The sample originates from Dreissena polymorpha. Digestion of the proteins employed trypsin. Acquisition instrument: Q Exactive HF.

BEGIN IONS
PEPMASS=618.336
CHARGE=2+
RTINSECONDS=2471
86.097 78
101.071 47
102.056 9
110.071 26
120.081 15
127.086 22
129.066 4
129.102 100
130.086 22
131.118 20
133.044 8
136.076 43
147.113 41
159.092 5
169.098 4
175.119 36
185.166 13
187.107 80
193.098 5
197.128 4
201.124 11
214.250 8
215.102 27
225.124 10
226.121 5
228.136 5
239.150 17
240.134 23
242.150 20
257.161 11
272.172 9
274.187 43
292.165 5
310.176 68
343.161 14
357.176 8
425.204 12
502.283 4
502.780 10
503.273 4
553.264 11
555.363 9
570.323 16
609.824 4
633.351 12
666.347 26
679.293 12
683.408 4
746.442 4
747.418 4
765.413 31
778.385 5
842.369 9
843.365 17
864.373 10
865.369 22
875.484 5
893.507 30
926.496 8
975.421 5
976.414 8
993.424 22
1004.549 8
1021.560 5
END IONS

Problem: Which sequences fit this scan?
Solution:
* DVQKVLQDYK	near certain

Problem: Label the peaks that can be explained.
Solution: [(86.097, "imm. L/I"), (101.071, "imm. Q"), (129.102, "y(1)-H2O+"), (130.086, "y(1)-NH3+"), (136.076, "imm. Y"), (147.113, "y(1)+"), (187.107, "a(2)+"), (215.102, "b(2)+"), (228.136, "internal-VQ"), (242.150, "internal-LQ"), (257.161, "internal-QK"), (292.165, "y(2)-H2O+"), (310.176, "y(2)+"), (343.161, "b(3)+"), (357.176, "internal-LQD"), (425.204, "y(3)+"), (502.283, "y(8)-H2O++"), (502.780, "y(8)-NH3++"), (553.264, "y(4)+"), (570.323, "b(5)+"), (609.824, "precursor-NH3++"), (666.347, "y(5)+"), (683.408, "b(6)+"), (765.413, "y(6)+"), (893.507, "y(7)+"), (926.496, "b(8)+"), (1004.549, "y(8)-NH3+"), (1021.560, "y(8)+")]

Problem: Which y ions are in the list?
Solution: y1, y2, y3, y4, y5, y6, y7 and y8.